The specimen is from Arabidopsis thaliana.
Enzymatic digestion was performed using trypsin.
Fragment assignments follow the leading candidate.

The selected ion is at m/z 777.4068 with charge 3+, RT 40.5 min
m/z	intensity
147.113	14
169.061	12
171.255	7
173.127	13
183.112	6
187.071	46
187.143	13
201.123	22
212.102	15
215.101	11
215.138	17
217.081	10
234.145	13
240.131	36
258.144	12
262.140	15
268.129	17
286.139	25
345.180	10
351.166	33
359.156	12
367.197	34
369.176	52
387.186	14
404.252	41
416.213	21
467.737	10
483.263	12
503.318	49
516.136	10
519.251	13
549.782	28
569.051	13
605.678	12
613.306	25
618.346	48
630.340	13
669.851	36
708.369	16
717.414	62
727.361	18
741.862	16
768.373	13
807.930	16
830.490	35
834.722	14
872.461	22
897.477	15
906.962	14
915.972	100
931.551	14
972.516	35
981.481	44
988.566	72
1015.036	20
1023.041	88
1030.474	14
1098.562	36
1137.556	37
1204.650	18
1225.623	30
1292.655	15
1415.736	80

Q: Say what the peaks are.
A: 147.113 (y1), 234.145 (y2), 404.252 (y4), 503.318 (y5), 618.346 (y6), 717.414 (y7), 830.490 (y8), 931.551 (y9), 988.566 (y10), 1204.650 (y12), 1415.736 (y14), 708.369 (y14++), 807.930 (y16++), 872.461 (y17++), 915.972 (y18++), 972.516 (y19++), 1023.041 (y20++), 187.071 (b2), 286.139 (b3), 387.186 (b4), 906.962 (y18-H2O++), 169.061 (b2-H2O), 268.129 (b3-H2O), 369.176 (b4-H2O), 897.477 (b9-H2O), 741.862 (b15-H2O++), 258.144 (a3), 173.127 (internal VT-CO), 183.112 (internal VT-H2O), 187.143 (internal TL-CO), 201.123 (internal VT), 212.102 (internal PN), 215.101 (internal VD), 215.138 (internal TL), 217.081 (internal SE), 345.180 (internal SEK), 416.213 (internal SEKA)

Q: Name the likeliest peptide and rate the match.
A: EGVTLSEKAPNSEGTLVDVGLSK
Posterior probability: 0.99
Next best: nothing close